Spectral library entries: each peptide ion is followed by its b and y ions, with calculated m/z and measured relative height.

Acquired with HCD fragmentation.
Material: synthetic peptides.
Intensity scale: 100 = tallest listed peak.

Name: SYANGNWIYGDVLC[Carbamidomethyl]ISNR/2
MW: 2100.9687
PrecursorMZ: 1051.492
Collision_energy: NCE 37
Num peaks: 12
175.119 43 y1
251.103 24 b2
376.194 15 y3
489.278 9 y4
649.309 12 y5
762.393 9 y6
861.461 57 y7
976.488 9 y8
1033.510 50 y9
1196.573 100 y10
1309.657 50 y11
1495.736 15 y12

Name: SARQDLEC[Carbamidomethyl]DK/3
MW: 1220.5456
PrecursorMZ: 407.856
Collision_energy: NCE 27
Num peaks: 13
147.113 44 y1
159.076 7 b2
262.140 14 y2
279.635 29 b5²⁺
315.178 5 b3
422.170 42 y3
443.236 5 b4
532.245 35 y8²⁺
551.213 78 y4
558.263 100 b5
567.764 29 y9²⁺
664.297 21 y5
671.347 12 b6

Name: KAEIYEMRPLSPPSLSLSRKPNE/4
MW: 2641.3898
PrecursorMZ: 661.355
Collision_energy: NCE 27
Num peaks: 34
148.060 49 y1
200.139 9 b2
262.103 3 y2
329.182 7 b3
359.156 15 y3
422.238 6 y7²⁺
442.266 5 b4
465.754 13 y8²⁺
487.251 4 y4
511.260 5 b8²⁺
522.296 5 y9²⁺
605.329 5 b5
637.016 45 y17³⁺
643.352 11 y5
659.845 29 b11²⁺
662.865 28 y12²⁺
680.030 6 y18³⁺
706.381 7 y13²⁺
719.389 5 b19³⁺
730.384 16 y6
734.372 41 b6
734.384 41 y19³⁺
762.088 17 b20³⁺
772.079 25 y20³⁺
800.414 29 b14²⁺
811.449 16 y15²⁺
815.093 48 y21³⁺
832.453 5 b22³⁺
838.772 100 y22³⁺
843.468 12 y7
856.956 8 b15²⁺
900.472 9 b16²⁺
930.500 16 y8
1043.584 5 y9

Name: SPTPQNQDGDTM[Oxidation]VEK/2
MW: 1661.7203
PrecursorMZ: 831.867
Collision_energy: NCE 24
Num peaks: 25
147.113 4 y1
185.092 4 b2
276.155 5 y2
286.140 6 b3
375.224 4 y3
511.251 4 b5
522.259 1 y4
623.307 9 y5
625.294 3 b6
689.301 100 y12²⁺
739.825 34 y13²⁺
753.353 2 b7
788.351 5 y14²⁺
795.355 8 y7
868.380 4 b8
910.382 6 y8
1038.441 4 y9
1040.428 6 b10
1141.476 2 b11
1152.484 5 y10
1288.511 2 b12
1377.595 18 y12
1387.579 2 b13
1478.643 4 y13
1516.622 3 b14

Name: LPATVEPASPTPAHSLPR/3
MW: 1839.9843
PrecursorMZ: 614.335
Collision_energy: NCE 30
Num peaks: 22
175.119 15 y1
211.144 41 b2
272.172 19 y2
305.177 20 y5²⁺
383.229 23 b4
389.222 50 y7²⁺
472.288 29 y4
482.297 34 b5
488.272 22 y9²⁺
531.788 29 y10²⁺
609.347 22 y5
611.340 19 b6
615.833 100 y12²⁺
680.354 23 y13²⁺
729.889 9 y14²⁺
777.437 69 y7
779.430 11 b8
780.412 22 y15²⁺
815.931 15 y16²⁺
864.457 10 y17²⁺
1062.569 10 y10
1064.562 13 b11

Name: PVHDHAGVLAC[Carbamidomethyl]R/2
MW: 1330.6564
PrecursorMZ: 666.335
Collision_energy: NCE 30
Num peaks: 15
175.119 10 y1
334.187 14 b3
406.187 4 y3
442.232 4 y8²⁺
449.214 25 b4
499.745 10 y9²⁺
519.271 4 y4
568.275 100 y10²⁺
586.273 10 b5
617.809 16 y11²⁺
675.361 30 y6
746.398 28 y7
883.457 50 y8
998.484 33 y9
1135.542 13 y10

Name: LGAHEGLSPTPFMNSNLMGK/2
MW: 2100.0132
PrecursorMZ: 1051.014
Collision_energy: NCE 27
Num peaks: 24
204.134 30 y2
335.175 31 y3
379.209 36 b4
448.259 10 y4
508.251 62 b5
562.302 10 y5
565.273 22 b6
649.334 19 y6
678.357 81 b7
763.377 19 y7
765.389 87 b8
827.388 14 b16²⁺
883.930 22 b17²⁺
930.443 52 y17²⁺
963.489 51 b10
965.961 12 y18²⁺
1138.538 54 y10
1336.639 100 y12
1338.651 12 b13
1423.671 62 y13
1536.755 9 y14
1593.776 40 y15
1722.819 20 y16
1766.853 14 b17

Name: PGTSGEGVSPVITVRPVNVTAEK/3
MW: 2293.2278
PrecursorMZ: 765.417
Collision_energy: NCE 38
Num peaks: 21
147.113 65 y1
155.081 79 b2
256.129 38 b3
276.155 39 y2
343.161 34 b4
347.193 40 y3
448.240 30 y4
529.225 8 b6
586.247 5 b7
661.352 7 y6
663.891 11 y12²⁺
685.315 8 b8
761.951 88 y14²⁺
772.347 16 b9
817.449 15 b17²⁺
857.473 12 y8
1013.574 8 y9
1213.690 24 y11
1326.774 14 y12
1425.842 7 y13
1522.895 100 y14

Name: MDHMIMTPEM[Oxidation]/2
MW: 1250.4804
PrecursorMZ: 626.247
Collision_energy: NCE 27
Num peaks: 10
166.053 100 y1
295.096 11 y2
384.134 9 b3
392.149 48 y3
493.196 8 y4
515.174 14 b4
628.258 22 b5
759.299 13 b6
860.346 21 b7
1086.442 6 b9

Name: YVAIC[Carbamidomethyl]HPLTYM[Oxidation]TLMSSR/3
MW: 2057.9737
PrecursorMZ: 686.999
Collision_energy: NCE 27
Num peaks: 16
175.119 7 y1
263.139 41 b2
334.176 12 b3
480.223 8 y4
593.308 4 y5
658.323 6 y11²⁺
694.355 9 y6
726.852 5 y12²⁺
806.868 15 y13²⁺
841.391 4 y7
841.403 4 b7
863.410 13 y14²⁺
898.928 100 y15²⁺
899.422 78 b15²⁺
948.462 12 y16²⁺
1315.638 15 y11